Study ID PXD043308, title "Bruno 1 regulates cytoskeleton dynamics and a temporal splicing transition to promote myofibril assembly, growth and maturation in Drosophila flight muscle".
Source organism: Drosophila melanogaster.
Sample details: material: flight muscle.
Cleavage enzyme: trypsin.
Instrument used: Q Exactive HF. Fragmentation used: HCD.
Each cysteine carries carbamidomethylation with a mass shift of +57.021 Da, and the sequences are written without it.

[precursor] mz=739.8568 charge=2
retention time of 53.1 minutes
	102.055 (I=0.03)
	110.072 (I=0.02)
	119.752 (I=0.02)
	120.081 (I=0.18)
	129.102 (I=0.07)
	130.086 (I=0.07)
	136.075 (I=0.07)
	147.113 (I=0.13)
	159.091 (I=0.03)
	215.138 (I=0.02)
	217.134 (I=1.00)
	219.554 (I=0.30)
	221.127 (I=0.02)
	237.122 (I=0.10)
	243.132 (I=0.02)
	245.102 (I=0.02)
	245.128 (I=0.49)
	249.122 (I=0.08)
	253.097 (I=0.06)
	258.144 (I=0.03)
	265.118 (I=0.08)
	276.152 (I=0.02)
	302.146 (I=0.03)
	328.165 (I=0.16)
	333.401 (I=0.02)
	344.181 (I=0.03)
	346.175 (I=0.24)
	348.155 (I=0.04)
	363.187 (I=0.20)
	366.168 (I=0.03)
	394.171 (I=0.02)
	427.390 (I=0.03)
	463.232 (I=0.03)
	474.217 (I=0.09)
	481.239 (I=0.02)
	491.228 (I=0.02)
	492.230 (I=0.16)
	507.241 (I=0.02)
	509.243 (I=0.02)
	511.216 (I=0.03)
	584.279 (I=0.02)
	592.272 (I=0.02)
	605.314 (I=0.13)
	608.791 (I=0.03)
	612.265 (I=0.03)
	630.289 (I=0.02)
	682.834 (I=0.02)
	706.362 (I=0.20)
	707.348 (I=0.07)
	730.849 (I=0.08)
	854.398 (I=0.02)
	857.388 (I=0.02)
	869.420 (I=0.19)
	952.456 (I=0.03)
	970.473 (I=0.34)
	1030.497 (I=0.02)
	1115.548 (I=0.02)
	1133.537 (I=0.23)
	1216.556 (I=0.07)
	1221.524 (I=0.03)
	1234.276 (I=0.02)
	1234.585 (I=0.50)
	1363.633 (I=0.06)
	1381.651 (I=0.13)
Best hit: PFTYTYTIESEK
Confidence: firm
Competing matches: none
Modifications: none
Molecular formula: C69H99N13O23
Protein match: Larval serum protein 1 beta chain (Lsp1beta, P11996)
Position in protein: 569-580
Organism: Drosophila melanogaster
Neutral mass: 1477.699 Da
Labelled peaks: y1 +K = 147.113; y2 +E = 276.152; y3 +S = 363.187; y4 +E = 492.230; y5 +I = 605.314; y6 +T = 706.362; y7 +Y = 869.420; y8 +T = 970.473; y9 +Y = 1133.537; y10 +T = 1234.585; y11 +F = 1381.651; b2 +PF = 245.128; b3 +T = 346.175; b4 +Y = 509.243; y1-H2O = 129.102; y1-NH3 = 130.086; y2-H2O = 258.144; y4-H2O = 474.217; y8-H2O = 952.456; y10-H2O²⁺ = 608.791; y11-H2O = 1363.633; b3-H2O = 328.165; b4-H2O = 491.228; b5-H2O = 592.272; a2 = 217.134; prec-H2O²⁺ = 730.849; int. TI = 215.138; int. FT-CO = 221.127; int. TY-CO = 237.122; int. IE = 243.132; int. FT = 249.122; int. TY = 265.118; int. TIE = 344.181; int. TYT-H2O = 348.155; int. TYT = 366.168; int. YTIE = 507.241; E immonium = 102.055; F immonium = 120.081; Y immonium = 136.075